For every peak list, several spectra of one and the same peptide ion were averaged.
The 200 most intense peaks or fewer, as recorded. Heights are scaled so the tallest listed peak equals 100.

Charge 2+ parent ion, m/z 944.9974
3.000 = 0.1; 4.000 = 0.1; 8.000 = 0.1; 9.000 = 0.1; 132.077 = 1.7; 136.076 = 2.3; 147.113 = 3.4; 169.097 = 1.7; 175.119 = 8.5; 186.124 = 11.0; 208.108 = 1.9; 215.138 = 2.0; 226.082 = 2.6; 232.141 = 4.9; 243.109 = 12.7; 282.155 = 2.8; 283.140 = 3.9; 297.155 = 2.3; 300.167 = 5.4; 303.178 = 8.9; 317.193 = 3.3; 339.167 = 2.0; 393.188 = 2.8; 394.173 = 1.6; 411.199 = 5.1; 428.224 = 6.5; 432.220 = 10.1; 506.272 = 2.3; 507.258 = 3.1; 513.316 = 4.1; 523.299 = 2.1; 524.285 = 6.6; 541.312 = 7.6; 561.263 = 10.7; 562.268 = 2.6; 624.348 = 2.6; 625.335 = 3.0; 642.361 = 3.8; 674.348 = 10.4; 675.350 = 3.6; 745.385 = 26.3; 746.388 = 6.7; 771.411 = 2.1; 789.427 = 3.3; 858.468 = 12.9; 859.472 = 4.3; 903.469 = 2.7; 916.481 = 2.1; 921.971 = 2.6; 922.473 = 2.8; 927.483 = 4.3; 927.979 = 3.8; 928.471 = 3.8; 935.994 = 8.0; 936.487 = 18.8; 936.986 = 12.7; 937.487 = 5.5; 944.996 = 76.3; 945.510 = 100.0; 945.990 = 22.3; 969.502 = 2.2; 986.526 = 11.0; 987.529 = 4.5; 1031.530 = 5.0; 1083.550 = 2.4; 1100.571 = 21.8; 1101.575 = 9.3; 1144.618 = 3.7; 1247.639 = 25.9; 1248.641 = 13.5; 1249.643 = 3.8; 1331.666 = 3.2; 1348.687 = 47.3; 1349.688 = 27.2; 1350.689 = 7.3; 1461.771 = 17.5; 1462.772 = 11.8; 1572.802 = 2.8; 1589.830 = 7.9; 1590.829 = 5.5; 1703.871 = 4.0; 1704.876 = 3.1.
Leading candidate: GKNQLTFNQIALEEAGR
Chance of being right: 0.99
Formula: C81H133N25O27
Explained intensity: 91%
From protein: DNA polymerase I (polA, P00582)
Location: 480-496
Order not fixed by the main ion series: none
What each peak is:
- 169.10: b2-17
- 175.12: y1
- 186.12: b2
- 215.14: int(LT)
- 232.14: y2
- 243.11: int(NQ)
- 282.16: b3-18
- 283.14: b3-17
- 300.17: b3
- 303.18: y3
- 411.20: b4-17
- 428.22: b4
- 432.22: y4
- 507.26: b9-18^2
- 513.32: a5
- 523.30: b5-18
- 524.29: b5-17
- 541.31: b5
- 561.26: y5
- 562.27: y5 M+1
- 624.35: b6-18
- 625.34: b6-17
- 642.36: b6
- 674.35: y6
- 675.35: y6 M+1
- 745.39: y7
- 746.39: y7 M+1
- 771.41: b7-18
- 789.43: b7
- 858.47: y8
- 859.47: y8 M+1
- 903.47: b8
- 916.48: y16^2
- 935.99: p-18^2
- 936.49: p-17^2
- 936.99: p-17^2 M+1
- 937.49: p-17^2 M+2
- 945.00: p^2
- 945.51: p^2 M+1
- 969.50: y9-17
- 986.53: y9
- 987.53: y9 M+1
- 1031.53: b9
- 1083.55: y10-17
- 1100.57: y10
- 1101.58: y10 M+1
- 1144.62: b10
- 1247.64: y11
- 1248.64: y11 M+1
- 1249.64: y11 M+2
- 1331.67: y12-17
- 1348.69: y12
- 1349.69: y12 M+1
- 1350.69: y12 M+2
- 1461.77: y13
- 1462.77: y13 M+1
- 1572.80: y14-17
- 1589.83: y14
- 1590.83: y14 M+1
- 1703.87: y15
- 1704.88: y15 M+1

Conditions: The sample comes from Escherichia coli. The peptide ions were fragmented by HCD.